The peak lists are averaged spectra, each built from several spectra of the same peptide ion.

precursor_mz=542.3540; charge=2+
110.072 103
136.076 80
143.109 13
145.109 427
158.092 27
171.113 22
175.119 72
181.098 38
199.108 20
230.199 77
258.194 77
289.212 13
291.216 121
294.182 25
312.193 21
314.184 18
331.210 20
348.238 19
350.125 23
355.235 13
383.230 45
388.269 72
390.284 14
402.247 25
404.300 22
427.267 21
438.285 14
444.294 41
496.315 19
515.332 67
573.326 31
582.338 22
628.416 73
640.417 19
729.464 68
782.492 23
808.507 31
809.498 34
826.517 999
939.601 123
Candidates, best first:
1. [+144.1021]-IPTLAIGVR | 0.99
Modifications: an iTRAQ 4-plex tag on the N-terminus
Theoretical neutral mass: 1082.6934 Da
Explained intensity: 76%
Backbone bonds with an ion: 7 of 8
Order taken from the database: G7-V8
Interpreted peaks: 826.517 -> y8, 145.109 -> intact tag, 258.194 -> b1, 230.199 -> a1, 628.416 -> y6, 175.119 -> y1, 729.464 -> y7, 515.332 -> y5, 383.230 -> internal PTLA, 444.294 -> y4, 181.098 -> internal PT-H2O, 809.498 -> y8-NH3, 808.507 -> y8-H2O, 158.092 -> y1-NH3, 294.182 -> internal PTL-H2O, 171.113 -> internal IG, 427.267 -> y4-NH3, 312.193 -> internal PTL, 199.108 -> internal PT, 331.210 -> y3, 496.315 -> internal PTLAI, 640.417 -> b5, 314.184 -> y3-NH3, 438.285 -> b3-H2O, 355.235 -> internal LAIG

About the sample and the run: Sample from Plasmodium falciparum. Method used for fragmentation: HCD.